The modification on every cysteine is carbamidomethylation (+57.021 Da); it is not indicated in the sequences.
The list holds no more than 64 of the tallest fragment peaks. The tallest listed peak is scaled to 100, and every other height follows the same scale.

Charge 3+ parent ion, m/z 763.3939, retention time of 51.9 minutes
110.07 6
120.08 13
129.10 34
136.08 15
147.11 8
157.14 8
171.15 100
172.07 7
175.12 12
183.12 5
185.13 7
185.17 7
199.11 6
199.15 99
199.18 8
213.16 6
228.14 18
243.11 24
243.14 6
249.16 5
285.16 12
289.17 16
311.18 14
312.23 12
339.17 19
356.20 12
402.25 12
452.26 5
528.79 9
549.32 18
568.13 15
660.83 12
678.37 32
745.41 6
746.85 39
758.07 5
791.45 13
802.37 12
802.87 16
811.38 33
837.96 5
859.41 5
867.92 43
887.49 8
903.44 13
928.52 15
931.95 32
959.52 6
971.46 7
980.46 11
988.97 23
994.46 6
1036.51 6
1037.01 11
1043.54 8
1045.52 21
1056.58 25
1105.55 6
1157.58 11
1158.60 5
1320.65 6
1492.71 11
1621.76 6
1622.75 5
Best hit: VVLNGALEGDYNDHIEFINR
Confidence: 0.99
Also possible: none found
Chemical formula: C101H154N28O33; Backbone bonds with an ion: 17 of 19; Source protein: Glutaredoxin (BTBSAS_140013, A0A1D2K7X3); Position in protein: 21-40; Neutral mass: 2287.160 Da
Ion assignments:
110.07 → immonium H
120.08 → immonium F
136.08 → immonium Y
157.14 → internal AL-CO
171.15 → a2
172.07 → internal NG
175.12 → y1
185.13 → internal AL
185.17 → internal VL-CO
199.15 → b2
213.16 → internal VL
228.14 → internal LN
243.11 → internal NGA
243.14 → internal LE
285.16 → internal LNG
289.17 → y2
312.23 → b3
356.20 → internal LNGA
402.25 → y3
549.32 → y4
660.83 → y10(2+)
678.37 → y5
746.85 → y12(2+)
791.45 → y6
802.37 → y13-H2O(2+)
802.87 → y13-H2O(2+) M+1
811.38 → y13(2+)
859.41 → y14-NH3(2+)
867.92 → y14(2+)
903.44 → y15(2+)
928.52 → y7
931.95 → y16(2+)
980.46 → y17-NH3(2+)
988.97 → y17(2+)
1036.51 → y18-H2O(2+)
1037.01 → y18-NH3(2+)
1043.54 → y8
1045.52 → y18(2+)
1157.58 → y9
1320.65 → y10
1492.71 → y12

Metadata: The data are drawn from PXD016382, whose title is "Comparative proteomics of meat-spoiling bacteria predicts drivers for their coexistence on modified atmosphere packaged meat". The sample: material: bacterial cells; medium: meat simulation medium; time: exponential growth phase. Proteolysis was carried out with trypsin. Precursors were fragmented using HCD; instrument: Q Exactive HF-X.